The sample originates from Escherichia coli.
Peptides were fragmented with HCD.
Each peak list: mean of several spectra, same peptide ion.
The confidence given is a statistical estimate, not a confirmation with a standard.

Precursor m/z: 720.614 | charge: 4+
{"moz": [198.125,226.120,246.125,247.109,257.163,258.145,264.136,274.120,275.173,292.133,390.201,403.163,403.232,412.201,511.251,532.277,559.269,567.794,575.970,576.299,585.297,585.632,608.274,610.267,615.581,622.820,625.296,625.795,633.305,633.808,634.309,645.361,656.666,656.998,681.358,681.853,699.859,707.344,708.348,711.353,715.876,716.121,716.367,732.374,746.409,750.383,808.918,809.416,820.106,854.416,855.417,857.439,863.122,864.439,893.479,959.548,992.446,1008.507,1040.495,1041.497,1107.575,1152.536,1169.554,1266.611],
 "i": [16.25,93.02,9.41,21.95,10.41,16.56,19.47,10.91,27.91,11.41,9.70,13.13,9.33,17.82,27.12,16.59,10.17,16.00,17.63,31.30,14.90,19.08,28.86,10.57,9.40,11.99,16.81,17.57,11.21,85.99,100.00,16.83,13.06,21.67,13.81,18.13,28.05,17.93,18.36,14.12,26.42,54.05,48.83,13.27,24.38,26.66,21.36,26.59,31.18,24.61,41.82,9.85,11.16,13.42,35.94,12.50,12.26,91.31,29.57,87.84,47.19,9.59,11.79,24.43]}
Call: QYEPHRIN(+0.98)IIDTPGHVDFTIEVER
Certainty: 98%
PTMs: deamidation on N8 | Chemical formula: C128H195N35O41 | Theoretical neutral mass: 2878.4250 Da | Matched intensity: 36% | Bonds covered: 13 of 23 | Protein: Elongation factor G (fusA, P0A6M8) | Organism: Escherichia coli
Peak labels:
264.14	a2
274.12	b2-H2O
292.13	b2
403.16	b3-H2O
403.23	y3
511.25	b8-H2O++
532.28	y4
567.79	b9-H2O++
615.58	y21++++
622.82	y10++
645.36	y5
681.85	b11-H2O++
699.86	y12++
716.12	prec-H2O++++
716.37	prec-NH3++++
732.37	b12-H2O++
746.41	y6
750.38	y13++
809.42	b14-H2O++
864.44	y15++
893.48	y7
1008.51	y8
1107.58	y9